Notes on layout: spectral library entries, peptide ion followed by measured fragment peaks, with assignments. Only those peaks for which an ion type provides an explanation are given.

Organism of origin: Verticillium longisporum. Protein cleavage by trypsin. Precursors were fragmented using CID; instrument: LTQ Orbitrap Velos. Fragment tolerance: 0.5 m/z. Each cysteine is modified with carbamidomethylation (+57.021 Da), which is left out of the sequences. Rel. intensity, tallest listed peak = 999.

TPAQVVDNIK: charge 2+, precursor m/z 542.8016
199.10	86	b(2)
252.12	113	b(3)-H2O
260.14	70	y(2)
270.25	142	b(3)
370.31	41	a(4)
374.32	310	y(3)
381.31	71	b(4)-NH3
398.18	266	b(4)
399.31	43	b(4) iso1
479.22	134	b(5)-H2O
489.39	286	y(4)
492.29	788	y(9)++
497.26	226	b(5)
533.85	280	p-H2O++
578.37	59	b(6)-H2O
588.37	739	y(5)
589.32	102	y(5) iso1
596.39	101	b(6)
687.42	999	y(6)
688.56	115	y(6) iso1
711.39	258	b(7)
712.49	102	b(7) iso1
815.39	326	y(7)
816.43	51	y(7) iso1
886.54	478	y(8)
887.51	56	y(8) iso1
938.57	75	b(9)
Conf.: 99%

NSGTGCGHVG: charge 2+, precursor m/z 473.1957
202.19	50	b(2)
342.21	21	b(4)-H2O
369.26	21	y(4)
416.27	46	y(9)++
435.87	25	b(9)++
464.21	999	p-H2O++
529.30	22	y(5)
586.33	142	y(6)
687.38	63	y(7)
744.32	194	y(8)
Conf.: 99%